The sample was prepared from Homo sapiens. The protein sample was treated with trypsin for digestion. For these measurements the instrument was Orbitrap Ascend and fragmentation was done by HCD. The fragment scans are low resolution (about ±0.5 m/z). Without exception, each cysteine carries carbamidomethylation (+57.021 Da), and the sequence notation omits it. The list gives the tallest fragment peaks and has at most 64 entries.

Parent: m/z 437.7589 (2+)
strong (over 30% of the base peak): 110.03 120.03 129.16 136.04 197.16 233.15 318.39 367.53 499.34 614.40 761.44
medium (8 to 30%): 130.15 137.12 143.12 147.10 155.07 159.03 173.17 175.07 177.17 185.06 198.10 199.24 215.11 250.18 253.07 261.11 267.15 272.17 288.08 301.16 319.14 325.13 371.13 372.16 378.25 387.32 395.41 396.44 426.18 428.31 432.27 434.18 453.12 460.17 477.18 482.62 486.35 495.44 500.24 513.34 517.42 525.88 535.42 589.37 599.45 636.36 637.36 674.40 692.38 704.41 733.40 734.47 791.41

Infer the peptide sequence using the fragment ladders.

The precursor ion (m/z 437.7589, charge 2+) has a neutral mass of 873.503 Da.

Stepping through the y ions from the C-terminus, beginning from water plus a proton (19.018):
y? 155.07: +136.05 = residues not identified by this step
y? 325.13: +170.06 = a mass that would fit A + V, or G + L/I
y? 426.18: +101.05 = T
y? 513.34: +87.16 = S
y? 614.40: +101.06 = T
y? 761.44: +147.04 = F
From the last y ion to the intact peptide (MH+): 113.07 = L/I

What the steps support is LFTST[170.06 Da][136.05 Da]; they leave the rest open. L stands for leucine or isoleucine, which have the same mass.

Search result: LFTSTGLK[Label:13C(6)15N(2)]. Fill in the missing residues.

GL weighs 170.106, for the gap of 170.06.
K[Label:13C(6)15N(2)] weighs 136.109, for the gap of 136.05.
The whole peptide comes to 873.505 Da, against 873.503 measured.

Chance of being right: 0.99
Assigned peaks: 155.07 [y1], 325.13 [y3], 426.18 [y4], 513.34 [y5], 614.40 [y6], 761.44 [y7], 261.11 [b2], 250.18 [y2-H2O], 589.37 [b6-H2O], 233.15 [a2], 120.03 [immonium F]